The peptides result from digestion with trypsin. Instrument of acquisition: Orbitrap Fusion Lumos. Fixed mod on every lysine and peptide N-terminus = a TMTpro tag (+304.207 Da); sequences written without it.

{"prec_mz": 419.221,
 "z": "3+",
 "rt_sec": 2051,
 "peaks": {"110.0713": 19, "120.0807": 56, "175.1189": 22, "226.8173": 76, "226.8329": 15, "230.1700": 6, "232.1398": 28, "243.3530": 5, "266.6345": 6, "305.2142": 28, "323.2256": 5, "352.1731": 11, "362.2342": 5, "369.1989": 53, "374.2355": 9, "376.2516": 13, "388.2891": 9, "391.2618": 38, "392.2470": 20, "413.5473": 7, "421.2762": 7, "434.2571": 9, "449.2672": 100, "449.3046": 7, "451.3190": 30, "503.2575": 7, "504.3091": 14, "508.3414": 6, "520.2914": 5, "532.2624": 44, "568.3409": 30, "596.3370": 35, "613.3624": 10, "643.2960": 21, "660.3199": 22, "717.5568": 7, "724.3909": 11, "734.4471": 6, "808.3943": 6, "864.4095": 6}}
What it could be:
  SGFQYHGR (prob. 99%)
PTMs: only the fixed ones
Calculated mass: 1254.6430 Da
Matched intensity: 64%
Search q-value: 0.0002
Order not shown by the fragments: none
Peak labels:
| m/z | ion |
|---|---|
| 110.0713 | imm H |
| 120.0807 | imm F |
| 175.1189 | y1 |
| 232.1398 | y2 |
| 266.6345 | y4(2+) |
| 305.2142 | intact tag |
| 352.1731 | y3-17 |
| 369.1989 | y3 |
| 392.2470 | b1 |
| 413.5473 | precursor-17(3+) |
| 421.2762 | a2 |
| 449.2672 | b2 |
| 532.2624 | y4 |
| 568.3409 | a3 |
| 596.3370 | b3 |
| 643.2960 | y5-17 |
| 660.3199 | y5 |
| 724.3909 | b4 |
| 864.4095 | y7 |